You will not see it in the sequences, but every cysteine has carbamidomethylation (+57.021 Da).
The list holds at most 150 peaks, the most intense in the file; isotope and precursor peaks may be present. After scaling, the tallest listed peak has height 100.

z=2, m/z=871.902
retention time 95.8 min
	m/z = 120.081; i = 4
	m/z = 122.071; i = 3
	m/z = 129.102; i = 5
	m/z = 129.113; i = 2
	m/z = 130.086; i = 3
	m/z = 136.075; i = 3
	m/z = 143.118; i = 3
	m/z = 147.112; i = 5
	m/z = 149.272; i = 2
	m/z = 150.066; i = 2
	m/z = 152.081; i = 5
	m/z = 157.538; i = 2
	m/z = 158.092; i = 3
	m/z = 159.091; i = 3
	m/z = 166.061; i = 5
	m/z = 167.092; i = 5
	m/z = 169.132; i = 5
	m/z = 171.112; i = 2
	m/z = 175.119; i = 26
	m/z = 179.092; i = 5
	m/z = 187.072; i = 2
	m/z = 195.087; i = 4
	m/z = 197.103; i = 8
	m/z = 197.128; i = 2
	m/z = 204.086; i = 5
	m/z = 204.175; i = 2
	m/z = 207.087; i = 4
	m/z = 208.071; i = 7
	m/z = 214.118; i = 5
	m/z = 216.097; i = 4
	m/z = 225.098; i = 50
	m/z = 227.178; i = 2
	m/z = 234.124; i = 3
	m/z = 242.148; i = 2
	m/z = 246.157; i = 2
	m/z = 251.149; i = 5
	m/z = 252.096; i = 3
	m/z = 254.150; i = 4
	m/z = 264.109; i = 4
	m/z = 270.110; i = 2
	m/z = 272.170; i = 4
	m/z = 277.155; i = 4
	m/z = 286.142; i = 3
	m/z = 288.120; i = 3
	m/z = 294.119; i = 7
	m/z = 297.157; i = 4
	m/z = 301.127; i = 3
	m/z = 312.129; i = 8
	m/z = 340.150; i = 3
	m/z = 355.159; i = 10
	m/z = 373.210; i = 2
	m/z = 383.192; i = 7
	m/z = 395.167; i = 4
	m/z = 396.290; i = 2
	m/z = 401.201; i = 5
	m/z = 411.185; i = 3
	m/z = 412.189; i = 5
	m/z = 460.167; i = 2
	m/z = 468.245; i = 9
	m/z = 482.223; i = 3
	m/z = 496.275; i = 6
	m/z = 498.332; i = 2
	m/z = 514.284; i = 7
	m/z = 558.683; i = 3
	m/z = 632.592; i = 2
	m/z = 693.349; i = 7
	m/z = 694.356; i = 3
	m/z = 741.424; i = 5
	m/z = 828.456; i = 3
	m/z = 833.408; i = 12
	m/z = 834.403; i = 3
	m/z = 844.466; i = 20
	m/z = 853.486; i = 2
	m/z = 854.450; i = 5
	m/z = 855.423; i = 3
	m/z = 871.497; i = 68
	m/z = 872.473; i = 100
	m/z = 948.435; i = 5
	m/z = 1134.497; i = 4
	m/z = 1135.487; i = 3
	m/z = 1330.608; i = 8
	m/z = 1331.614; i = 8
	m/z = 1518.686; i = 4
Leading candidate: SHSTPVADDWNWTAR (very strong)
Modifications: none
Theoretical neutral mass: 1741.7808 Da
Matched intensity: 29%
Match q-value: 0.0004
From protein: Uncharacterized protein (CHLRE_16g669900v5, A8JB52)
Protein's organism: Chlamydomonas reinhardtii
Measured neutral mass: 1741.789 Da
Stretches of unproven order: S1-H2, P5-V6, A7-D8, W10-T13
Fragment annotation: 129.113 R immonium, 158.092 y1-NH3, 159.091 W immonium, 175.119 y1, 197.103 a2, 207.087 b2-H2O, 225.098 b2, 246.157 y2, 286.142 internal STP, 294.119 b3-H2O, 312.129 b3, 383.192 internal PVAD, 395.167 b4-H2O, 833.408 y6, 948.435 y7, 1134.497 y9, 1330.608 y11, 1331.614 y11 13C, 1518.686 y13

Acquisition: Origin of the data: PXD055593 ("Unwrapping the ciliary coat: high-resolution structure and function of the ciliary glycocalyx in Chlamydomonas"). The sample derives from Chlamydomonas reinhardtii. The sample: strain: M32; genotype: wild type; material: isolated cilia. Peptides were produced with trypsin as the protease. Note that the data were acquired on Q Exactive HF with HCD fragmentation.